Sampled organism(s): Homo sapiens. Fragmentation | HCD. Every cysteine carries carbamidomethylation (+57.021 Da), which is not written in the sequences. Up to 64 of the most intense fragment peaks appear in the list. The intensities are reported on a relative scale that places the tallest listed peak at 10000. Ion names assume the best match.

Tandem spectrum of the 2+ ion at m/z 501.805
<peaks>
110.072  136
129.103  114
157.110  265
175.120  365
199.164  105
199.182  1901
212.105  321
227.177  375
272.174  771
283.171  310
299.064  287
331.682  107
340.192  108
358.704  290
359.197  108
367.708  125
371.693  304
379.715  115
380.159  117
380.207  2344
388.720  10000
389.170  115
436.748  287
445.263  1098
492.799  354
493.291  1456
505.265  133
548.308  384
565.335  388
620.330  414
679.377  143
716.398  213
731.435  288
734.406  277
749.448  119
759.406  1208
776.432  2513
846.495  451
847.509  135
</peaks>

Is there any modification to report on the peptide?
No modifications to list.

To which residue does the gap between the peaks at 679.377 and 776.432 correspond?
The match is proline (P): gap 97.055, residue mass 97.053.

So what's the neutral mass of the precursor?
Taking the proton mass 1.00728 off the m/z and then multiplying by 2 gives 1001.595 Da.

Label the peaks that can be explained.
- imm H, 110.072
- y_1-H2O, 157.110
- y_1, 175.120
- a_2, 199.182
- int. PN, 212.105
- b_2, 227.177
- y_2, 272.174
- y_4(2+), 283.171
- y_5-NH3(2+), 331.682
- y_5(2+), 340.192
- y_6-NH3(2+), 380.207
- y_6(2+), 388.720
- y_7-NH3(2+), 436.748
- y_7(2+), 445.263
- parent-H2O(2+), 492.799
- parent-NH3(2+), 493.291
- int. PNHR, 505.265
- y_4-NH3, 548.308
- y_4, 565.335
- y_5, 679.377
- b_6, 731.435
- y_6-NH3, 759.406
- y_6, 776.432

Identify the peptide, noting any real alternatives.
LLPNHRPR
Match probability: 99%

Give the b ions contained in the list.
b2 and b6.

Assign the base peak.
The ion y_6(2+) accounts for m/z 388.720: the last 6 residues (PNHRPR), charge 2+.

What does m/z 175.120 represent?
m/z: 175.120 | Ion: y_1 | Description: the last residue (R), charge 1+

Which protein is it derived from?
Large ribosomal subunit protein mL66 (MRPS18A, Q9NVS2), residues 127 to 134.